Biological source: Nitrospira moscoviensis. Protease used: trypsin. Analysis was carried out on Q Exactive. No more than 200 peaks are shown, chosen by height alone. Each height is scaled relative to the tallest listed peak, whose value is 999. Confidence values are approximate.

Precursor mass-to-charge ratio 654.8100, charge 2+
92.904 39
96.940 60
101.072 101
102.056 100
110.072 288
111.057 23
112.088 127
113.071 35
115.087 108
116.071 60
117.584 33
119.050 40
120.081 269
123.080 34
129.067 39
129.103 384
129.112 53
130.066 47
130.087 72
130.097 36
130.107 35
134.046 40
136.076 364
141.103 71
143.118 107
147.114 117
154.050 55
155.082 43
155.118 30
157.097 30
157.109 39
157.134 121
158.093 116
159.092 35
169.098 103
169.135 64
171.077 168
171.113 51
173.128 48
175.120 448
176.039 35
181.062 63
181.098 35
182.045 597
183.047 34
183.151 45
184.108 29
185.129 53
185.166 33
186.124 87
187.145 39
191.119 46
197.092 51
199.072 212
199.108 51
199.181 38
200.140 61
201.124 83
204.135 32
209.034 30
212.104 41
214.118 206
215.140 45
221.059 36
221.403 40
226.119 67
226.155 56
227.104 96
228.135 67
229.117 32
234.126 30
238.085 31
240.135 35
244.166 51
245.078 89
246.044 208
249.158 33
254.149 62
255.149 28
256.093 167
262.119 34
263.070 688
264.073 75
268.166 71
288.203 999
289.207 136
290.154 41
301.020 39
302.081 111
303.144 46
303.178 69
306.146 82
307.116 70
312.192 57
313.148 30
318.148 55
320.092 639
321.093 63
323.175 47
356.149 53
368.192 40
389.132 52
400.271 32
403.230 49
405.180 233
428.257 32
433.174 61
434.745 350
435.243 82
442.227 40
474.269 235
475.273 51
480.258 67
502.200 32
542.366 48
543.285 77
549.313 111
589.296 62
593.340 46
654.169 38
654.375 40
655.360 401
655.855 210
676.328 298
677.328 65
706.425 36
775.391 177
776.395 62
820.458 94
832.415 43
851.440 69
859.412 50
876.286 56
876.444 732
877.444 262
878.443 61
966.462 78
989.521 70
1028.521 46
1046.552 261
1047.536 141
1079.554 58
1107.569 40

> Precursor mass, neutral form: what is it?
1307.605 Da, calculated as (m/z − 1.00728) × 2.

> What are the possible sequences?
DM(ox)GITVSDADLR
Reliability: confident

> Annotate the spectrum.
175.120 [y1], 288.203 [y2], 403.230 [y3], 474.269 [y4], 589.296 [y5], 676.328 [y6], 775.391 [y7], 876.444 [y8], 989.521 [y9], 1046.552 [y10], 263.070 [b2], 320.092 [b3], 433.174 [b4], 157.109 [y1-H2O], 158.093 [y1-NH3], 859.412 [y8-NH3], 199.072 [b2-CH4SO], 256.093 [b3-CH4SO], 302.081 [b3-H2O], 405.180 [a4], 318.148 [internal M(ox)GI], 389.132 [internal SDAD], 112.088 [imm. R-NH3], 129.112 [imm. R], 264.073 [b2 iso1], 289.207 [y2 iso1], 321.093 [b3 iso1], 475.273 [y4 iso1], 677.328 [y6 iso1], 776.395 [y7 iso1], 877.444 [y8 iso1], 878.443 [y8 iso2]

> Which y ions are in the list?
y1, y2, y3, y4, y5, y6, y7, y8, y9 and y10.